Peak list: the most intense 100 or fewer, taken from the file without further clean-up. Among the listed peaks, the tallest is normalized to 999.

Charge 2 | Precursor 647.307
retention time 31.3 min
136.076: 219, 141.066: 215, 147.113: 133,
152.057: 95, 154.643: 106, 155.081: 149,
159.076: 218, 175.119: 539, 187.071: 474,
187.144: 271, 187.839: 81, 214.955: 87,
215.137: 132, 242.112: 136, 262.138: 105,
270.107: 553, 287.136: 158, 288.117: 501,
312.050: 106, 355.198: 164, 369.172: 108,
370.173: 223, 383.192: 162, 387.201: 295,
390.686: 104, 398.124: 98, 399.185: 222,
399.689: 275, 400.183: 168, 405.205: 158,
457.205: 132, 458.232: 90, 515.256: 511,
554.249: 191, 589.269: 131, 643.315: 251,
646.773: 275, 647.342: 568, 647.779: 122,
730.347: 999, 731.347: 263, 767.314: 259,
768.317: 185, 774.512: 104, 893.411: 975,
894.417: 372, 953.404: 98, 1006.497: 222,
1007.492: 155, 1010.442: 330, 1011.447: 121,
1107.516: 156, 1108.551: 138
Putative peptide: GETLYSQGAPDR
Chance of being right: 0.99
Alternative assignments: none found
Molecular formula: C54H84N16O21
Bond coverage: 9 of 11
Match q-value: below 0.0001
Protein match: Cytochrome c4 (Rmet_3284, Q1LI70)
Protein positions: 39-50
Ions assigned: 175.119 = y_1 +R; 387.201 = y_3 +PD; 458.232 = y_4 +A; 515.256 = y_5 +G; 643.315 = y_6 +Q; 730.347 = y_7 +S; 893.411 = y_8 +Y; 1006.497 = y_9 +L; 187.071 = b_2 +GE; 288.117 = b_3 +T; 370.173 = y_3-NH3; 270.107 = b_3-H2O; 383.192 = b_4-H2O; 159.076 = a_2; 187.144 = int(TL-CO); 215.137 = int(TL); 136.076 = immonium Y; 731.347 = y_7 13C; 894.417 = y_8 13C; 1007.492 = y_9 13C

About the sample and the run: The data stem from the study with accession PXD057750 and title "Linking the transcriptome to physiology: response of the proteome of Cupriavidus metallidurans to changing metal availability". Sample: Cupriavidus metallidurans CH34. Sample details: medium: Tris-buffered mineral salt medium with sodium gluconate. Protease: trypsin. Fragment spectra were generated by HCD and measured on Orbitrap Exploris 480.